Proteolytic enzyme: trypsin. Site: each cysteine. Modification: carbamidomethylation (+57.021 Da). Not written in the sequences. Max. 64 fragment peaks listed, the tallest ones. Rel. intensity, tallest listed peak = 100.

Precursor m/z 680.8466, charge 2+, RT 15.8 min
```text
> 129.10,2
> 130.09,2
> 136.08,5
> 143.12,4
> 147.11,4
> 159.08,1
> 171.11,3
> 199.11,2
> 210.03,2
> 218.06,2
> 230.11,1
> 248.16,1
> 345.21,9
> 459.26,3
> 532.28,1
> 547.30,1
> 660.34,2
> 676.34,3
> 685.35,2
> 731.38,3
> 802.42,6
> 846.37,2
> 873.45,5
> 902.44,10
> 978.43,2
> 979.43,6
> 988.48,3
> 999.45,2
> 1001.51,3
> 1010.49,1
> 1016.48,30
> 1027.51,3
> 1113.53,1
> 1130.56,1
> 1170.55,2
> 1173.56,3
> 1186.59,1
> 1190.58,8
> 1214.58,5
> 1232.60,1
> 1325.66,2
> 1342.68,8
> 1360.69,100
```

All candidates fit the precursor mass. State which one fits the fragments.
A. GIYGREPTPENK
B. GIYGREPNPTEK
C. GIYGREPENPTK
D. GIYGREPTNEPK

GIYGREPENPTK, choice C. For the b and y ions, the match counts are 8 for A, 8 for B, 14 for C and 9 for D.

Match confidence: 0.99
Peak annotations: 147.11 is y1, 248.16 is y2, 345.21 is y3, 459.26 is y4, 685.35 is y6, 1027.51 is y9, 1190.58 is y10, 171.11 is b2, 547.30 is b5, 676.34 is b6, 902.44 is b8, 1016.48 is b9, 1113.53 is b10, 1214.58 is b11, 129.10 is y1-H2O, 130.09 is y1-NH3, 1010.49 is y9-NH3, 1173.56 is y10-NH3, 999.45 is b9-NH3, 143.12 is a2, 988.48 is a9, 1186.59 is a11, 1360.69 is p, 136.08 is Y immonium